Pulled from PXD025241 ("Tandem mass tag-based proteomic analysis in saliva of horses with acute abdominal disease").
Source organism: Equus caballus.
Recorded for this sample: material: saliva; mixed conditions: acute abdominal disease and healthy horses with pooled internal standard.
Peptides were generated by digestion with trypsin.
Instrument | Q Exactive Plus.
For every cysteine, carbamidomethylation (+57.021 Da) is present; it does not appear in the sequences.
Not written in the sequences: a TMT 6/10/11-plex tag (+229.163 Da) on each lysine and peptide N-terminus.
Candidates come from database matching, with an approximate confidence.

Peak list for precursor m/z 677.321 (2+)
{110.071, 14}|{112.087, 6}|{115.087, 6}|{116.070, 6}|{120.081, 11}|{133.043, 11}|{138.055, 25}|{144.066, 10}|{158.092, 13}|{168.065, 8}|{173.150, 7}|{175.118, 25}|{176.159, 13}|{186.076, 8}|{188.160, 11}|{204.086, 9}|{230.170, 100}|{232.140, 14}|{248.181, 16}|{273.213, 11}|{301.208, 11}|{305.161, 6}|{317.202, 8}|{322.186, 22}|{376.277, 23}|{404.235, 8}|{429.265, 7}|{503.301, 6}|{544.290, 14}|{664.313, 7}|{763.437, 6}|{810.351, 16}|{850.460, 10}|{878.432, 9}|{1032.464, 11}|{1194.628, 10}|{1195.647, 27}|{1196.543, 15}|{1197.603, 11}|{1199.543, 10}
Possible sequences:
- AQDQCAEFR	probable, 90%
Chemical formula: C53[13C]4H89N16[15N]O19S; Monoisotopic mass: 1352.6346 Da; Backbone bonds with an ion: 5 of 8; Source protein: Serine peptidase inhibitor Kazal type 5 (SPINK5, F6W1Z1); Taxon: Equus caballus; Stretches of unproven order: Q4-E7
Annotation: cleaved tag at 230.170; y1+ at 175.118; y2+ at 322.186; y6+ at 810.351; b3+ at 544.290; y1-NH3+ at 158.092; imm F at 120.081; imm C(cam) at 133.043; b1+ at 301.208; b7+ at 1032.464; a1+ at 273.213; b2+ at 429.265; y2-NH3+ at 305.161; imm R-NH3 at 112.087